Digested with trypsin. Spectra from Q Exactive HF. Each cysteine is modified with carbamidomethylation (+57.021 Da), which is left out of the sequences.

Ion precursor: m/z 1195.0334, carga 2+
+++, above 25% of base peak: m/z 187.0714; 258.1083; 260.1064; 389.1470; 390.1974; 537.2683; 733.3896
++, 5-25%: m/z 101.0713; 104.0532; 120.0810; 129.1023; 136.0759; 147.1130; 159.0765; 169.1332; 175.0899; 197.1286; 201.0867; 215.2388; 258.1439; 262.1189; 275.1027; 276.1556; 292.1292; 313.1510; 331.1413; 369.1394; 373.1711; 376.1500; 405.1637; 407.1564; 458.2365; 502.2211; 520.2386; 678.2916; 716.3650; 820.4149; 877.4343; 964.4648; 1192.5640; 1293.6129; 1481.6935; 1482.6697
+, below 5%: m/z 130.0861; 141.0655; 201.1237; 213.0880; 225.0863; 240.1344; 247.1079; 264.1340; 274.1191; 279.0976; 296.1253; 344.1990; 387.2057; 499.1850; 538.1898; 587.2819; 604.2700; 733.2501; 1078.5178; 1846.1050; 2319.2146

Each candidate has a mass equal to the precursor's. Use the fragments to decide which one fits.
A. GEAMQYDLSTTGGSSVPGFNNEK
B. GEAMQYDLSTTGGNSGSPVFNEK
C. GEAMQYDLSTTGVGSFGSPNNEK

The peptide is GEAMQYDLSTTGGNSGSPVFNEK (B).

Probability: 0.99
Peak assignments: 101.0713 [Imm-Q], 104.0532 [Imm-M], 120.0810 [Imm-F], 129.1023 [y1-H2O], 130.0861 [y1-NH3], 136.0759 [Imm-Y], 147.1130 [y1], 159.0765 [a2], 169.1332 [PV-CO internal], 187.0714 [b2], 197.1286 [PV internal], 201.0867 [EA internal], 201.1237 [LS internal], 258.1083 [b3], 258.1439 [y2-H2O], 260.1064 [MQ internal], 262.1189 [FN internal], 264.1340 [QY-CO internal], 276.1556 [y2], 279.0976 [YD internal], 292.1292 [QY internal], 331.1413 [AMQ internal], 344.1990 [PVF internal], 373.1711 [y3-NH3], 389.1470 [b4], 390.1974 [y3], 407.1564 [QYD internal], 458.2365 [PVFN internal], 520.2386 [y4-NH3], 537.2683 [y4], 587.2819 [PVFNE internal], 716.3650 [y6-NH3], 733.3896 [y6], 820.4149 [y7], 877.4343 [y8], 964.4648 [y9], 1078.5178 [y10], 1192.5640 [y12], 1293.6129 [y13], 1481.6935 [y15]